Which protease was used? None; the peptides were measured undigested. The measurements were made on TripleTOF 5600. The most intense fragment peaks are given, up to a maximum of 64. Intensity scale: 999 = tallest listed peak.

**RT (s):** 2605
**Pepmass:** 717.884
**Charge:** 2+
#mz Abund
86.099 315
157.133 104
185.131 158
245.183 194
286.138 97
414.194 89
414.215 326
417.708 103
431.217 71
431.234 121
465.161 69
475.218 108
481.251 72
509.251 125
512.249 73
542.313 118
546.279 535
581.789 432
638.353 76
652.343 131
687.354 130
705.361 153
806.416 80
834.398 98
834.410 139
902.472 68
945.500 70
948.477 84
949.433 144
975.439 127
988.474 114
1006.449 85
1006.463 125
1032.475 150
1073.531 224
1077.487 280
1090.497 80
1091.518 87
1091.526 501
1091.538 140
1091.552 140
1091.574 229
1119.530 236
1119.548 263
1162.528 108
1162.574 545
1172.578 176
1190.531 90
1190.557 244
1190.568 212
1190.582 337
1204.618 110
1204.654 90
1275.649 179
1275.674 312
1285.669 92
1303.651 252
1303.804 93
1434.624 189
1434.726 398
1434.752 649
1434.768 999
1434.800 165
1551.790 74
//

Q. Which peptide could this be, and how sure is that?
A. REQKYEDGIALL
Estimated probability: 99%

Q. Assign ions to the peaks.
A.
| m/z | ion |
|---|---|
| 86.10 | imm. L/I |
| 245.18 | y2 |
| 286.14 | internal-DGI |
| 414.22 | b3 |
| 417.71 | b6^2+ |
| 465.16 | internal-YEDG |
| 475.22 | b7^2+ |
| 542.31 | b4 |
| 652.34 | b11^2+ |
| 687.35 | b5-18 |
| 705.36 | b5 |
| 806.42 | a6 |
| 834.41 | b6 |
| 949.43 | b7 |
| 1006.46 | b8 |
| 1091.55 | a9 |
| 1119.55 | b9 |
| 1172.58 | b10-18 |
| 1190.58 | b10 |
| 1275.67 | a11 |
| 1285.67 | b11-18 |
| 1303.65 | b11 |
| 1434.75 | prec |

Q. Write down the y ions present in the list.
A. y2.

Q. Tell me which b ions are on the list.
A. b3, b4, b5, b6, b7, b8, b9, b10 and b11.

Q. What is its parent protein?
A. Anaphase-promoting complex subunit 7 (ANAPC7, Q9UJX3), residues 454 to 465.